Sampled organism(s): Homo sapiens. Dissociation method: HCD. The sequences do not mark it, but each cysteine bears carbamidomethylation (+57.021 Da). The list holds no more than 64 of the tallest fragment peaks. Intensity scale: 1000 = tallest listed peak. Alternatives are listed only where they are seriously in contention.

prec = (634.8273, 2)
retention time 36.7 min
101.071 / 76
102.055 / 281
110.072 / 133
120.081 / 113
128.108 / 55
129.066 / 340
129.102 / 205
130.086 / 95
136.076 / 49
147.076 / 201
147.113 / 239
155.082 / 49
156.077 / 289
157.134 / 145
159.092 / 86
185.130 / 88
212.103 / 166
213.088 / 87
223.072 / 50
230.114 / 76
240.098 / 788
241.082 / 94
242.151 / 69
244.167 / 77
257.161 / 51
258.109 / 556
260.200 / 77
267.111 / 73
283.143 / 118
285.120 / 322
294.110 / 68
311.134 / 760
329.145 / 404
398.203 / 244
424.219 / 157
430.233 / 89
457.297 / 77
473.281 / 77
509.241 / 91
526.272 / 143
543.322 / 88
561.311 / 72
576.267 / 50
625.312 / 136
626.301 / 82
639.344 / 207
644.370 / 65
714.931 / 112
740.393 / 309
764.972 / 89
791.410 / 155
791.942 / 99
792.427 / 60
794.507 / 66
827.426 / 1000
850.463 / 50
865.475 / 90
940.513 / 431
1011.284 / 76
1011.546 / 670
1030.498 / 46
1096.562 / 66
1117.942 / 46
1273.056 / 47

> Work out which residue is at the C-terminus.
It is histidine (H).

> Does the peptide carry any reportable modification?
No, none.

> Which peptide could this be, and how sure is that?
EQALSTLQLEH 99%

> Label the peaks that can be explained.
[(827.426, "y7"), (240.098, "b2-H2O"), (311.134, "b3-H2O"), (1011.546, "y9"), (258.109, "b2"), (940.513, "y8"), (329.145, "b3"), (285.120, "y2"), (740.393, "y6"), (156.077, "y1"), (102.055, "a1"), (398.203, "y3"), (639.344, "y5"), (424.219, "b4-H2O"), (157.134, "int AL-CO"), (110.072, "immonium H"), (241.082, "b2-NH3"), (509.241, "y4-NH3"), (430.233, "int STLQ"), (185.130, "int AL"), (101.071, "immonium Q"), (230.114, "a2"), (267.111, "y2-H2O"), (242.151, "int LQ"), (1096.562, "b10-NH3")]

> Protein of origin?
Nuclear mitotic apparatus protein 1 (NUMA1, Q14980), residues 1340 to 1350.

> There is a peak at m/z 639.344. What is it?
Assignment for m/z 639.344: y5, i.e. the last 5 residues (LQLEH), charge 1+.

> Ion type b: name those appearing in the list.
b2 and b3.

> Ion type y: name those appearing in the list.
y1, y2, y3, y5, y6, y7, y8 and y9.